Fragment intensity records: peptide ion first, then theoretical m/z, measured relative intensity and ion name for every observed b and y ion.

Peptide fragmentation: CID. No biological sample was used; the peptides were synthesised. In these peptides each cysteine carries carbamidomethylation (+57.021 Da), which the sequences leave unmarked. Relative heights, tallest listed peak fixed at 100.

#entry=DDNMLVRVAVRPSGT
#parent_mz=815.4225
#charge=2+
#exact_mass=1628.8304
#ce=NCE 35
231.061:1 (b2)
264.119:1 (y3)
344.193:9 (y7 2+)
345.104:2 (b3)
361.172:4 (y4)
472.237:2 (b8 2+)
476.145:3 (b4)
517.273:3 (y5)
521.312:1 (y10 2+)
557.290:1 (b10 2+)
577.854:5 (y11 2+)
589.229:3 (b5)
616.341:2 (y6)
635.340:11 (b11 2+)
643.374:3 (y12 2+)
688.297:3 (b6)
700.396:100 (y13 2+)
727.383:11 (b13 2+)
755.893:33 (b14 2+)
757.909:46 (y14 2+)
786.447:23 (y8)
844.398:3 (b7)
942.548:1 (y9)
943.467:2 (b8)
1014.504:3 (b9)
1041.616:1 (y10)
1113.572:5 (b10)
1154.700:2 (y11)
1269.673:1 (b11)
1285.741:1 (y12)
1514.811:1 (y14)

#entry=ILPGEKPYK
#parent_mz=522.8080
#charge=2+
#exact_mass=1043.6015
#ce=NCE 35
147.113:1 (y1)
227.175:6 (b2)
268.166:1 (y4 2+)
310.176:1 (y2)
324.228:1 (b3)
332.687:1 (y5 2+)
361.198:1 (y6 2+)
368.224:1 (b7 2+)
381.250:1 (b4)
407.229:1 (y3)
409.724:100 (y7 2+)
466.266:3 (y8 2+)
510.292:1 (b5)
535.324:1 (y4)
638.387:1 (b6)
664.366:1 (y5)
721.388:1 (y6)
735.440:1 (b7)
818.441:29 (y7)
898.503:1 (b8)
931.525:1 (y8)

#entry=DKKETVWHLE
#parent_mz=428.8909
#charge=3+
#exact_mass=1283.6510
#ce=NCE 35
148.060:26 (y1)
244.129:4 (b2)
251.137:3 (b4 2+)
261.145:28 (y2)
292.645:5 (y4 2+)
301.661:3 (b5 2+)
342.179:37 (y5 2+)
351.195:79 (b6 2+)
372.224:4 (b3)
398.203:10 (y3)
444.235:1 (b7 2+)
457.224:1 (y7 2+)
501.267:7 (b4)
512.764:100 (b8 2+)
521.272:16 (y8 2+)
569.306:95 (b9 2+)
584.283:63 (y4)
585.319:25 (y9 2+)
602.314:4 (b5)
683.351:7 (y5)
701.383:2 (b6)
784.399:3 (y6)
887.462:1 (b7)
913.441:1 (y7)

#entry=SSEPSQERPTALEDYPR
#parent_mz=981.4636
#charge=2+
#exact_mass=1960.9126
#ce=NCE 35
272.172:1 (y2)
304.114:1 (b3)
401.167:1 (b4)
435.235:69 (y3)
531.267:1 (y9 2+)
550.254:10 (b10 2+)
550.262:10 (y4)
609.317:8 (y10 2+)
616.257:1 (b6)
642.315:1 (b12 2+)
673.839:1 (y11 2+)
679.305:2 (y5)
706.836:1 (b13 2+)
737.868:4 (y12 2+)
745.300:2 (b7)
764.350:7 (b14 2+)
781.384:1 (y13 2+)
792.389:4 (y6)
829.910:92 (y14 2+)
863.426:1 (y7)
894.408:3 (b16 2+)
894.432:3 (y15 2+)
901.401:9 (b8)
964.473:9 (y8)
998.454:1 (b9)
1061.526:22 (y9)
1099.501:1 (b10)
1170.539:1 (b11)
1217.627:3 (y10)
1283.623:3 (b12)
1346.670:1 (y11)
1412.665:13 (b13)
1474.729:1 (y12)
1527.692:100 (b14)
1561.760:1 (y13)
1690.755:6 (b15)
1787.808:1 (b16)
1787.856:1 (y15)

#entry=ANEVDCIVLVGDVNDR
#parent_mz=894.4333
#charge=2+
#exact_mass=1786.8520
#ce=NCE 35
290.146:1 (y2)
315.130:1 (b3)
404.189:5 (y3)
414.198:1 (b4)
444.233:1 (y8 2+)
503.257:8 (y4)
529.225:2 (b5)
550.309:1 (y10 2+)
618.284:11 (y5)
630.324:1 (y11 2+)
675.306:100 (y6)
687.838:1 (y12 2+)
689.256:2 (b6)
737.372:2 (y13 2+)
774.374:26 (y7)
801.893:3 (y14 2+)
802.340:7 (b7)
858.915:5 (y15 2+)
887.458:23 (y8)
901.408:2 (b8)
986.527:17 (y9)
1014.492:15 (b9)
1099.611:3 (y10)
1113.561:45 (b10)
1170.582:5 (b11)
1259.641:4 (y11)
1285.609:2 (b12)
1374.668:6 (y12)
1384.678:3 (b13)
1473.737:2 (y13)
1498.721:1 (b14)
1613.748:1 (b15)
1716.822:1 (y15)

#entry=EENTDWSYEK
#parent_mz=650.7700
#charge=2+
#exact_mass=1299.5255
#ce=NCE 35
259.092:4 (b2)
276.155:13 (y2)
356.669:2 (y5 2+)
373.135:3 (b3)
414.182:1 (y6 2+)
439.219:28 (y3)
474.183:1 (b4)
521.727:9 (y8 2+)
526.251:100 (y4)
586.249:8 (y9 2+)
589.210:9 (b5)
712.330:67 (y5)
775.289:5 (b6)
827.357:55 (y6)
862.321:3 (b7)
928.405:19 (y7)
1025.385:4 (b8)
1042.448:21 (y8)
1154.427:5 (b9)
1171.490:3 (y9)

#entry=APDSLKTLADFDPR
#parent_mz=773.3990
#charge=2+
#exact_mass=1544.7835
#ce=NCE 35
272.172:55 (y2)
284.124:1 (b3)
357.195:1 (b7 2+)
371.156:1 (b4)
387.199:1 (y3)
417.211:1 (y7 2+)
449.256:1 (b9 2+)
484.240:2 (b5)
531.783:1 (y9 2+)
534.267:6 (y4)
580.303:1 (b11 2+)
588.325:1 (y10 2+)
612.335:4 (b6)
631.841:4 (y11 2+)
637.817:1 (b12 2+)
649.294:2 (y5)
686.343:1 (b13 2+)
689.354:3 (y12 2+)
713.383:2 (b7)
720.331:4 (y6)
826.467:5 (b8)
833.415:2 (y7)
897.504:4 (b9)
934.463:8 (y8)
1012.531:13 (b10)
1062.558:3 (y9)
1159.599:2 (b11)
1175.642:1 (y10)
1262.674:1 (y11)
1274.626:100 (b12)
1371.679:1 (b13)
1377.701:1 (y12)
1474.754:1 (y13)

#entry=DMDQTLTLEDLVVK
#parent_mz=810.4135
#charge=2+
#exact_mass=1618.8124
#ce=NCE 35
246.181:5 (y2)
247.075:2 (b2)
345.250:8 (y3)
362.102:4 (b3)
408.247:1 (y7 2+)
458.334:9 (y4)
490.160:6 (b4)
515.313:1 (y9 2+)
573.361:25 (y5)
591.208:22 (b5)
629.866:5 (y11 2+)
687.380:23 (y12 2+)
702.403:44 (y6)
704.292:37 (b6)
815.487:11 (y7)
916.535:100 (y8)
918.424:17 (b8)
1029.619:49 (y9)
1047.466:11 (b9)
1130.667:33 (y10)
1162.493:4 (b10)
1258.725:8 (y11)
1275.577:9 (b11)
1373.752:6 (y12)
1374.646:19 (b12)
1473.714:15 (b13)

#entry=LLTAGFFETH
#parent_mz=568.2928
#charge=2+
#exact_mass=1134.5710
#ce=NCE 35
227.175:21 (b2)
257.124:3 (y2)
328.223:9 (b3)
369.166:1 (y6 2+)
386.167:5 (y3)
399.260:5 (b4)
404.685:1 (y7 2+)
455.209:22 (y8 2+)
456.282:5 (b5)
511.751:3 (y9 2+)
533.235:17 (y4)
603.350:6 (b6)
680.304:13 (y5)
737.325:49 (y6)
750.419:3 (b7)
808.362:23 (y7)
879.461:2 (b8)
909.410:100 (y8)
980.509:1 (b9)
1022.494:2 (y9)

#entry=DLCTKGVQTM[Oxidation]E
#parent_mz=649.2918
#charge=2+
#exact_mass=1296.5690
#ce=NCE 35
229.118:3 (b2)
295.096:17 (y2)
338.160:1 (b6 2+)
389.149:8 (b3)
396.144:32 (y3)
455.221:2 (y8 2+)
490.197:9 (b4)
502.247:18 (b9 2+)
524.202:24 (y4)
535.236:100 (y9 2+)
575.765:66 (b10 2+)
591.778:53 (y10 2+)
618.292:18 (b5)
623.271:6 (y5)
675.313:10 (b6)
680.292:15 (y6)
774.381:46 (b7)
808.387:9 (y7)
902.440:46 (b8)
909.435:15 (y8)
1003.488:18 (b9)
1069.465:7 (y9)
1150.523:5 (b10)

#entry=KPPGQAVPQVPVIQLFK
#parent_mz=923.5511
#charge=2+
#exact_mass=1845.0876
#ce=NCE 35
294.181:2 (y2)
323.208:1 (b3)
380.229:3 (b4)
388.227:1 (b8 2+)
407.265:3 (y3)
452.256:1 (b9 2+)
472.302:1 (y8 2+)
501.790:1 (b10 2+)
508.288:2 (b5)
535.324:5 (y4)
536.332:2 (y9 2+)
550.317:18 (b11 2+)
579.325:3 (b6)
599.851:2 (b12 2+)
634.392:3 (y11 2+)
648.408:5 (y5)
656.393:2 (b13 2+)
669.911:1 (y12 2+)
678.393:35 (b7)
720.422:4 (b14 2+)
733.940:1 (y13 2+)
747.476:1 (y6)
762.451:4 (y14 2+)
775.446:2 (b8)
776.964:10 (b15 2+)
810.977:8 (y15 2+)
844.529:22 (y7)
850.498:7 (b16 2+)
859.504:100 (y16 2+)
903.505:2 (b9)
943.598:2 (y8)
1002.573:22 (b10)
1071.656:2 (y9)
1099.626:1 (b11)
1168.709:66 (y10)
1198.694:6 (b12)
1267.777:6 (y11)
1311.778:9 (b13)
1338.814:5 (y12)
1439.837:5 (b14)
1466.873:1 (y13)
1523.894:4 (y14)
1552.921:5 (b15)
1620.947:9 (y15)
1699.989:1 (b16)
1718.000:1 (y16)

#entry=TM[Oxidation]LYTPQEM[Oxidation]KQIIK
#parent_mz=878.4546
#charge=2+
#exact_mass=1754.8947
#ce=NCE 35
249.090:2 (b2)
260.197:2 (y2)
362.174:15 (b3)
373.281:3 (y3)
453.260:1 (y7 2+)
501.340:5 (y4)
517.289:4 (y8 2+)
525.238:9 (b4)
565.816:9 (y9 2+)
616.339:12 (y10 2+)
626.285:16 (b5)
628.289:2 (b10 2+)
629.434:6 (y5)
692.318:9 (b11 2+)
697.871:13 (y11 2+)
723.338:8 (b6)
748.860:17 (b12 2+)
754.413:29 (y12 2+)
776.470:12 (y6)
805.402:18 (b13 2+)
827.931:7 (y13 2+)
851.397:25 (b7)
905.512:6 (y7)
980.439:3 (b8)
1033.571:2 (y8)
1127.475:2 (b9)
1130.624:100 (y9)
1231.672:37 (y10)
1255.570:3 (b10)
1383.628:5 (b11)
1394.735:13 (y11)
1496.712:11 (b12)
1507.819:6 (y12)
1609.796:4 (b13)